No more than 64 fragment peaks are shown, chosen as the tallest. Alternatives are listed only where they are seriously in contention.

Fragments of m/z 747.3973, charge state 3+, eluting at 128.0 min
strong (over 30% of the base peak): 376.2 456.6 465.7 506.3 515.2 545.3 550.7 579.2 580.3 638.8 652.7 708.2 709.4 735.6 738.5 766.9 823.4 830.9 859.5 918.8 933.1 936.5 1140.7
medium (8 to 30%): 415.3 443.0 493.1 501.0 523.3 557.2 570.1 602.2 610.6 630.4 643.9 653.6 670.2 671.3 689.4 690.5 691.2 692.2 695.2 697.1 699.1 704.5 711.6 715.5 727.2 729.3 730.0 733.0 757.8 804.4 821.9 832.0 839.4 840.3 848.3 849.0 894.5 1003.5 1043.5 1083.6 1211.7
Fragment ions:
m/z 376.2: y1 +K[+229.1629]
m/z 523.3: y2 +F
m/z 580.3: y3 +G
m/z 823.4: y5 +DQ
m/z 936.5: y6 +L
m/z 1083.6: y7 +F
m/z 1140.7: y8 +G
m/z 1211.7: y9 +A
m/z 545.3: b3 +[+229.1629]-EAD
m/z 415.3: b5++ +FH
m/z 465.7: b6++ +T
m/z 515.2: b7++ +V
m/z 550.7: b8++ +A
m/z 579.2: b9++ +G
m/z 652.7: b10++ +F
m/z 709.4: b11++ +L
m/z 766.9: b12++ +D
m/z 830.9: b13++ +Q
m/z 859.5: b14++ +G
m/z 933.1: b15++ +F
m/z 643.9: b10-H2O++
m/z 757.8: b12-H2O++
m/z 821.9: b13-H2O++
Assignment: [+229.1629]-EADFHTVAGFLDQGFK[+229.1629] (confidence 0.99)
Elemental formula: C98[13C]8H156N22[15N]2O29 | Bonds covered: 12 of 15 | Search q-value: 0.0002 | From protein: Serine hydroxymethyltransferase (PAPYR_1430, M4QUY1) | Protein positions: 413-428 | Neutral mass: 2239.170 Da | Stretches of unproven order: E1-D3, F4-H5

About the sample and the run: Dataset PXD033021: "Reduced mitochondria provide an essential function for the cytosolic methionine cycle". Species: Paratrimastix pyriformis. Sample conditions: material: cells; tmt channels: differential centrifugation subcellular fractions (LOPIT). For digestion, trypsin was used. Fragmentation: CID; instrument: Orbitrap Fusion. Expect fragment mass errors of up to 0.5 m/z.